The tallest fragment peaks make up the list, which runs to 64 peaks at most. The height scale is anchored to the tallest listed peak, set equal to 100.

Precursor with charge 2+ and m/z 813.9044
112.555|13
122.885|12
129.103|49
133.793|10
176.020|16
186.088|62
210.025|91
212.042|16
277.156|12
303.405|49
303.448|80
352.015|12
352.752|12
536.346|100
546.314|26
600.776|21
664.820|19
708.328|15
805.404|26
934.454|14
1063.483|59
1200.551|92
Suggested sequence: ANIKHEEGTGGMQVR
Conf.: 0.90
PTMs: none | Formula: C66H111N23O23S | Intensity explained: 39% | Bonds covered: 6 of 14 | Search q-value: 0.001 | Precursor neutral mass: 1625.794 Da
Matched peaks: 805.404 = y8; 934.454 = y9; 1063.483 = y10; 1200.551 = y11; 600.776 = y11++; 664.820 = y12++; 186.088 = b2; 546.314 = b5-H2O

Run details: Sampled organism(s): Drosophila virilis. Sample conditions: treatment: FLAG pull-down of MSL2vir-FLAG; extract: anti-FLAG affinity purification, on-bead tryptic digest. The proteins underwent trypsin digestion. The fragmentation method was HCD, and the measurements were made on Q Exactive HF.